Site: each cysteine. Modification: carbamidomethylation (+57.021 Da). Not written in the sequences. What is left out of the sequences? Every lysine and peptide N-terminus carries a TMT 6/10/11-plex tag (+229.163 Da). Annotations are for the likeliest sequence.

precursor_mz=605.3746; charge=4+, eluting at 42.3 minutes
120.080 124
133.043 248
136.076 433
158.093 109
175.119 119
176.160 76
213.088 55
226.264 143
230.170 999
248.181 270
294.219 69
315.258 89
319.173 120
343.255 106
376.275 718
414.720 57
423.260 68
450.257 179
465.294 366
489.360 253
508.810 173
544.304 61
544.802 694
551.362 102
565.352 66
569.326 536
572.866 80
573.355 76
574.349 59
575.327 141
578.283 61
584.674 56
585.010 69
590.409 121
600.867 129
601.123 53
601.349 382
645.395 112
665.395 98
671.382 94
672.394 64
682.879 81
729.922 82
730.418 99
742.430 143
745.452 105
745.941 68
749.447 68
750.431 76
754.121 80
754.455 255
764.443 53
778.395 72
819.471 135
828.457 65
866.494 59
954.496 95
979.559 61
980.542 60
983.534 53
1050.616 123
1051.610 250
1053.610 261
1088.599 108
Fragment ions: y1 +K = 376.275; y7²⁺ = 645.395; y9²⁺ +SI = 745.452; b1²⁺ +K = 294.219; b4²⁺ +LND = 465.294; b5²⁺ +S = 508.810; b6²⁺ +I = 565.352; b7²⁺ +A = 600.867; b8²⁺ +E = 665.395; precursor-NH3⁴⁺ = 601.123; intact tag = 230.170
Leading candidate: KLNDSIAEELNKK - 99%
Modifications: only the fixed ones; Elemental formula: C96[13C]16H192N22[15N]4O31; Theoretical neutral mass: 2417.4665 Da; Share of listed intensity explained: 28%; Bond coverage: 7 of 12; Protein: DNA-directed RNA polymerase III subunit RPC8 (POLR3H, Q9Y535); Protein positions: 21-33; Neutral mass: 2417.469 Da; Residues whose order the peaks leave open: L2-D4, E9-K12

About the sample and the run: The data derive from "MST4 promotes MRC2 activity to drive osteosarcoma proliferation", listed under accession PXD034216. Sample species: Homo sapiens. The sample: strain: SaOS-2; material: osteosarcoma cells; tmt mix: MST4 overexpression and empty vector control, three replicates each. Digestion enzyme: trypsin. Instrument = Orbitrap Fusion; fragmentation = HCD.